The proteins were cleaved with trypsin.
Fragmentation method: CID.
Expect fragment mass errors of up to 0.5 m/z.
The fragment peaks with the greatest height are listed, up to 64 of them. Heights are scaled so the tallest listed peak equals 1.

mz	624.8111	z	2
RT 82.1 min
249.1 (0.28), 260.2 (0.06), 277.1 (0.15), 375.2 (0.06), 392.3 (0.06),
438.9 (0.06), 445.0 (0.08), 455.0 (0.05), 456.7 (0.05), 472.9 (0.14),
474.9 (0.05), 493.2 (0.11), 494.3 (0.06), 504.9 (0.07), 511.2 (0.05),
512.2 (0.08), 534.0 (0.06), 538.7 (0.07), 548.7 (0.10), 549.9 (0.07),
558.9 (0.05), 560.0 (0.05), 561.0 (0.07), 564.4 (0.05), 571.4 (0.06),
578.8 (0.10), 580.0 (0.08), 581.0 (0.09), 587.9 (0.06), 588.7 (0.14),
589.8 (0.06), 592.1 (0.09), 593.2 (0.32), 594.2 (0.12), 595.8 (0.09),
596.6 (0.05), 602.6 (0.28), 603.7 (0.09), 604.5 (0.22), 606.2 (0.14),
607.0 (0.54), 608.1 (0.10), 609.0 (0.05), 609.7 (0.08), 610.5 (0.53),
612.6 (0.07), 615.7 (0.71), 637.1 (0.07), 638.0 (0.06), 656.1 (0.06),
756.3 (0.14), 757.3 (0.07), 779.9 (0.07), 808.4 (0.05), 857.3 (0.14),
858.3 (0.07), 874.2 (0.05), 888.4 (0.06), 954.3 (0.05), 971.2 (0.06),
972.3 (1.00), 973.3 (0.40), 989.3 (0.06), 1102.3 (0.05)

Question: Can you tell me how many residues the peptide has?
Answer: 10 residues in total.

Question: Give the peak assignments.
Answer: 249.1 a2, 260.2 y2, 277.1 b2, 375.2 y3, 493.2 b4, 593.2 y5, 594.2 y5+i, 615.7 prec-18^2, 656.1 b5, 756.3 y6, 757.3 y6+i, 857.3 y7, 858.3 y7+i, 874.2 b7, 954.3 y8-18, 971.2 b8-18, 972.3 y8, 973.3 y8+i, 989.3 b8, 1102.3 b9

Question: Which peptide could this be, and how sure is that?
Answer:
* YLDTYFADLK [very high, 99%]

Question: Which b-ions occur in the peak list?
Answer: b2, b4, b5, b7, b8 and b9.

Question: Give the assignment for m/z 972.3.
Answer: The signal at m/z 972.3 corresponds to y8, namely the last 8 residues (DTYFADLK), charge 1+.